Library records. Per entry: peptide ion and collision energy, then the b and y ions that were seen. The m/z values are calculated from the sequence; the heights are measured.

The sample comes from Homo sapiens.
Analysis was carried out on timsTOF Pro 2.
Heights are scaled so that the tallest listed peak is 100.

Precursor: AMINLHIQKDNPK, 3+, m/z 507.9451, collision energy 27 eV
BEGIN PEAKS
660.375, 100 y11++
729.389, 99 y6
603.833, 84 y10++
601.330, 83 y5
244.166, 74 y2
490.270, 70 y8++
546.812, 47 y9++
842.473, 30 y7
979.532, 17 y8
365.198, 16 y6++
203.085, 14 b2
END PEAKS

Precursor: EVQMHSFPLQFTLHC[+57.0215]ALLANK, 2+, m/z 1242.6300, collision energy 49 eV
BEGIN PEAKS
558.361, 100 y5
625.276, 71 b5
357.177, 62 b3
712.308, 32 b6
445.277, 29 y4
789.429, 29 y7
END PEAKS

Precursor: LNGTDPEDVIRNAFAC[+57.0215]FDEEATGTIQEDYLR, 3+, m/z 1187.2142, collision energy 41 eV
BEGIN PEAKS
1369.124, 100 b25++
1636.720, 71 b29++
501.230, 64 b5
1312.582, 64 b24++
1233.547, 56 b22++
695.336, 24 y5
1147.505, 22 b20++
1195.595, 22 y10
END PEAKS

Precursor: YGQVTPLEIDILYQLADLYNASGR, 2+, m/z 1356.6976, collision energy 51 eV
BEGIN PEAKS
966.464, 100 y9
667.316, 71 y6
504.252, 67 y5
390.210, 58 y4
1207.607, 48 y11
1483.754, 43 y13
549.267, 36 b5
1079.548, 35 y10
1116.557, 32 b10
448.219, 30 b4
1229.641, 17 b11
END PEAKS

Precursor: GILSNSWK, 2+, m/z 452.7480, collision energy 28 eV
BEGIN PEAKS
621.299, 100 y5
420.224, 62 y3
734.383, 49 y6
333.192, 25 y2
534.267, 20 y4
END PEAKS

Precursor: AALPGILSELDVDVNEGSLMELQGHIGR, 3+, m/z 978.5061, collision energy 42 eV
BEGIN PEAKS
1041.518, 100 y19++
1351.689, 75 b26++
1149.555, 69 y21++
1339.676, 40 y25++
636.408, 38 b7
1540.754, 34 y14
523.324, 32 b6
1206.097, 18 y22++
1262.639, 17 y23++
1297.668, 15 y12
END PEAKS

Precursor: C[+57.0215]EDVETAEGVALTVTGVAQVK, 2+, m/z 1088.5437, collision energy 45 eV
BEGIN PEAKS
374.240, 100 y3
504.176, 77 b4
805.303, 72 b7
702.414, 54 y7
1274.557, 52 b12
405.107, 51 b3
290.081, 49 b2
601.367, 48 y6
1086.652, 37 y11
633.218, 34 b5
445.277, 33 y4
1015.615, 30 y10
1161.473, 30 b11
1242.742, 29 y13
934.346, 28 b8
1090.436, 25 b10
1371.784, 25 y14
902.531, 14 y9
734.266, 13 b6
801.483, 13 y8
991.367, 12 b9
END PEAKS

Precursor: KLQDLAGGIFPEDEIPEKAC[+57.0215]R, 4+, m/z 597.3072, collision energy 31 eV
BEGIN PEAKS
363.711, 100 b7++
534.282, 62 y4
672.317, 54 y11++
663.324, 53 y5
783.436, 51 b8
485.272, 39 b4
896.520, 35 b9
760.377, 14 y6
873.461, 14 y7
1117.531, 14 y9
END PEAKS

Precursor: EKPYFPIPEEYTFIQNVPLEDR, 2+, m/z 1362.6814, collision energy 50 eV
BEGIN PEAKS
629.325, 100 y5
665.329, 97 b5
1494.715, 80 b12
762.382, 65 b6
842.437, 28 y7
END PEAKS

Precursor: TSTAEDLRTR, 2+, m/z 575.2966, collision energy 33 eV
BEGIN PEAKS
545.352, 100 y4
490.214, 71 b5
605.241, 68 b6
660.379, 60 y5
860.458, 57 y7
432.268, 49 y3
789.421, 29 y6
END PEAKS

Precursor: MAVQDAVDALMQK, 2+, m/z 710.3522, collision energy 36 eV
BEGIN PEAKS
1118.551, 100 y10
590.333, 96 y5
705.360, 91 y6
875.466, 81 y8
804.428, 75 y7
616.276, 64 b6
302.153, 60 b3
406.212, 55 y3
519.296, 52 y4
990.492, 47 y9
430.212, 44 b4
275.171, 43 y2
901.408, 42 b9
1217.620, 41 y11
203.085, 24 b2
1288.657, 12 y12
545.239, 11 b5
1014.492, 10 b10
1273.592, 10 b12
END PEAKS

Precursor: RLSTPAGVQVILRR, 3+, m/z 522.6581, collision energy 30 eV
BEGIN PEAKS
444.304, 100 y3
455.759, 96 b9++
683.383, 96 b7
270.192, 95 b2
561.835, 90 b11++
278.166, 89 b5++
328.732, 84 y5++
626.362, 70 b6
458.272, 67 b4
648.891, 64 y12++
784.515, 64 y6
656.457, 59 y5
505.293, 55 b10++
705.433, 45 y13++
470.806, 42 y8++
618.377, 34 b12++
1009.579, 32 b10
357.224, 29 b3
782.452, 15 b8
END PEAKS

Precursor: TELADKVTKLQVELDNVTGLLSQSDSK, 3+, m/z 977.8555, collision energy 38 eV
BEGIN PEAKS
728.406, 100 b13++
999.541, 70 b18++
663.885, 68 b12++
852.936, 68 y16++
651.294, 67 y6
949.017, 67 b17++
842.462, 60 b15++
1084.594, 60 b20++
436.204, 55 y4
1134.600, 55 y11
1363.670, 52 y13
530.246, 48 b5
564.262, 48 y5
1184.652, 48 b22++
231.098, 42 b2
877.463, 40 y8
1037.555, 40 y19++
1349.711, 40 b25++
986.552, 35 b9
757.409, 27 b7
1201.661, 27 y22++
1351.234, 27 y25++
1393.227, 27 b26++
1141.136, 25 b21++
1248.643, 25 y12
858.457, 17 b8
764.378, 15 y7
784.948, 14 b14++
934.484, 14 y9
973.508, 13 y18++
1248.681, 13 b23++
1035.532, 12 y10
1259.174, 12 y23++
END PEAKS